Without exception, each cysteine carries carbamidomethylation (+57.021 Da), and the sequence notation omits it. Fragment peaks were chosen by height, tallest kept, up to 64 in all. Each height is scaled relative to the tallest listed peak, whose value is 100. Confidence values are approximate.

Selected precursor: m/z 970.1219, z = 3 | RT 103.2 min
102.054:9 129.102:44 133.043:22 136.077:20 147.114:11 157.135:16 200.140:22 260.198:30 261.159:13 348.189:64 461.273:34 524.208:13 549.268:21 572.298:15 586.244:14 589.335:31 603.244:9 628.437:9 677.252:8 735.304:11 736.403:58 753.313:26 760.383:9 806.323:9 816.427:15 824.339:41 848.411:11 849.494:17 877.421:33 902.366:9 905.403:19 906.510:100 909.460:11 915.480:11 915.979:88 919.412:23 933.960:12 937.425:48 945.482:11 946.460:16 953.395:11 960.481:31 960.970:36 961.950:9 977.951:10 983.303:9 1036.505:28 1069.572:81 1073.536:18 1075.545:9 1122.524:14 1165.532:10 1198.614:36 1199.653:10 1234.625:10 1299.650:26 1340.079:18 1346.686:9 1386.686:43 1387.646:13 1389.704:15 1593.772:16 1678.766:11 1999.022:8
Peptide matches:
1. TSGYDTQAIVENNESTEYGLFQISNK (prob. 0.99)
Modified residues: none | Calculated mass: 2907.3410 Da | Precursor mass error: +1.0 ppm | Share of listed intensity explained: 56% | Bond coverage: 18 of 25 | Protein: Alpha-lactalbumin (LALBA, P00709) | Observed mass: 2907.344 Da | Order taken from the database: T1-D5, T6-Q7, N12-E14
Fragment assignments:
102.054 9 E immonium
129.102 44 y1-H2O
133.043 22 none
136.077 20 Y immonium
147.114 11 y1
157.135 16 none
200.140 22 none
260.198 30 none
261.159 13 y2
348.189 64 y3
461.273 34 y4
524.208 13 b5
549.268 21 none
572.298 15 y5-NH3
586.244 14 none
589.335 31 y5
603.244 9 none
628.437 9 none
677.252 8 none
735.304 11 b7-H2O
736.403 58 y6
753.313 26 b7
760.383 9 none
806.323 9 b8-H2O
816.427 15 none
824.339 41 b8
848.411 11 none
849.494 17 y7
877.421 33 none
902.366 9 none
905.403 19 none
906.510 100 y8
909.460 11 none
915.480 11 none
915.979 88 none
919.412 23 b9-H2O
933.960 12 none
937.425 48 b9
945.482 11 none
946.460 16 none
953.395 11 none
960.481 31 none
960.970 36 none
961.950 9 none
977.951 10 y17-NH3++
983.303 9 none
1036.505 28 b10
1069.572 81 y9
1073.536 18 none
1075.545 9 none
1122.524 14 none
1165.532 10 b11
1198.614 36 y10
1199.653 10 none
1234.625 10 none
1299.650 26 y11
1340.079 18 none
1346.686 9 none
1386.686 43 y12
1387.646 13 none
1389.704 15 none
1593.772 16 none
1678.766 11 none
1999.022 8 none

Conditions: organism=Homo sapiens. The method of fragmentation was HCD.